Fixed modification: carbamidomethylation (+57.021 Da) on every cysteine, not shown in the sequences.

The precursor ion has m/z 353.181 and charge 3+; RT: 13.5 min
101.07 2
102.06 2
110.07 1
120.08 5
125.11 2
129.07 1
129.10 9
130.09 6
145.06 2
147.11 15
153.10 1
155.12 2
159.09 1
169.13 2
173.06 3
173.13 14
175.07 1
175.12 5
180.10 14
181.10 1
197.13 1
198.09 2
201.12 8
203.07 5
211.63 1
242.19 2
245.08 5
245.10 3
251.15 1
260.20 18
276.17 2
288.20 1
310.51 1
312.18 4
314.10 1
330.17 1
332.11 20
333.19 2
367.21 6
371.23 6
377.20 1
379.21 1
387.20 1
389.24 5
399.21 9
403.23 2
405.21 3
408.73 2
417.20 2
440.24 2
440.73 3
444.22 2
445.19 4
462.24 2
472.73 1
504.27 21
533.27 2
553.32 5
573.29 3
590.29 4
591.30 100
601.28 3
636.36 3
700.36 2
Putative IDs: {"IM(+15.99)PM(+15.99)LQHR": "90%"}
Modified residues: oxidation on M2 and oxidation on M4; Calculated monoisotopic mass: 1056.5209 Da; Explained intensity: 12%; Precursor neutral mass: 1056.521 Da; Stretches of unproven order: none
Fragment annotation: Q immonium at 101.07, H immonium at 110.07, y1 at 175.12, b2-CH4SO at 197.13, y2 at 312.18, y6-CH4SO(2+) at 367.21, y6(2+) at 399.21, y3 at 440.24, y7-CH4SO(2+) at 440.73, y7(2+) at 472.73, y4 at 553.32, y5-CH4SO at 636.36, y5 at 700.36

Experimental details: enzyme=trypsin. MS2 spectra: HCD, acquired on Orbitrap Exploris 480.